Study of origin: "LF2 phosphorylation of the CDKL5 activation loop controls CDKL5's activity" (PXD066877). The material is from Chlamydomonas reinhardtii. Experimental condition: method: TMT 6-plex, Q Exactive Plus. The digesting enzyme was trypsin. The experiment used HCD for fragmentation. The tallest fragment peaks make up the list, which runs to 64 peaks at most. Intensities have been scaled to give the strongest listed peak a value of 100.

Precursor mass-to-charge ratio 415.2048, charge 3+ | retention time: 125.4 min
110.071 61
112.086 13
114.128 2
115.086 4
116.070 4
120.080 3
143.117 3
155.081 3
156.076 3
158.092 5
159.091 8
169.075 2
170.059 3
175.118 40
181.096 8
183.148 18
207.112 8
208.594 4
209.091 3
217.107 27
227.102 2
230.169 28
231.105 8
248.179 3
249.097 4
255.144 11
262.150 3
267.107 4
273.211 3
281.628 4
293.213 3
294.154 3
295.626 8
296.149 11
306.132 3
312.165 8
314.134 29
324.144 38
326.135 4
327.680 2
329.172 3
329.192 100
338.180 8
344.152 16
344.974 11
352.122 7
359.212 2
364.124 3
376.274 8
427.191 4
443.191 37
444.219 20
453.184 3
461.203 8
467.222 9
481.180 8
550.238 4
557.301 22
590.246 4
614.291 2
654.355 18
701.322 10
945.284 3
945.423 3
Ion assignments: imm. H at 110.071, imm. R-NH3 at 112.086, internal GP at 155.081, y1-NH3 at 158.092, imm. W at 159.091, y1 at 175.118, internal EP-H2O at 209.091, internal EP at 227.102, b3(2+) at 231.105, internal HE-H2O at 249.097, y2-NH3 at 255.144, internal HE at 267.107, b4(2+) at 295.626, a2 at 296.149, b2-H2O at 306.132, y3-NH3 at 312.165, b2 at 324.144, y6(2+) at 327.680, y3 at 329.192, b5(2+) at 344.152, y4-NH3 at 427.191, b3-H2O at 443.191, y4 at 444.219, internal WHE at 453.184, b3 at 461.203, internal WHEP at 550.238, y5 at 557.301, b4 at 590.246, y6 at 654.355
Matches:
#1 HWHEPLDGPR (near certain)
Modified residues: none; Precursor mass error: +2.5 ppm; From protein: PF6 protein (CHLRE_10g434400v5, Q9ATK5); Location: 774-783